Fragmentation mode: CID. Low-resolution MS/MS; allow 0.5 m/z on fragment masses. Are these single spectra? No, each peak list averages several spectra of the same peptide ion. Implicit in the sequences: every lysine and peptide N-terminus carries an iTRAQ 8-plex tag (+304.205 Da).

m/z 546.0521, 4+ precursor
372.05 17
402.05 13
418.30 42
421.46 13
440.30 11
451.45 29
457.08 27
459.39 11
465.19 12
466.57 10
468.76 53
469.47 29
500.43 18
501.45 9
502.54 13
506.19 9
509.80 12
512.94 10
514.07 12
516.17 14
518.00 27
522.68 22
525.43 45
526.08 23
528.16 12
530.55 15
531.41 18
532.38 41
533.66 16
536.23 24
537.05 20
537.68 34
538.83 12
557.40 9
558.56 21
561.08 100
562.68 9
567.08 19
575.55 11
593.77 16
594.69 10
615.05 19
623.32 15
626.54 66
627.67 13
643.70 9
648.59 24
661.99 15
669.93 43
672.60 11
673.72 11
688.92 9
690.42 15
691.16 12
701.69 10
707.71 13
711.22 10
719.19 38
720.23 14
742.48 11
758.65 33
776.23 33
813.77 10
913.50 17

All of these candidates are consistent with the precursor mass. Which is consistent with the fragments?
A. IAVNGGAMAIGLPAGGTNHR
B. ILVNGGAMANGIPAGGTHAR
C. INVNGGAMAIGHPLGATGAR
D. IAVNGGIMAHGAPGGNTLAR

C: INVNGGAMAIGHPLGATGAR.

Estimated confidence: 0.99
Peaks accounted for: b1 at 418.30, y10(2+) at 468.76, y11(2+) at 525.43, y6 or b2 at 532.38, y12(2+) at 561.08, y13(2+) at 626.54, y14(2+) at 661.99, y15(2+) at 690.42, y16(2+) at 719.19, y8 at 742.48, y17(2+) at 776.23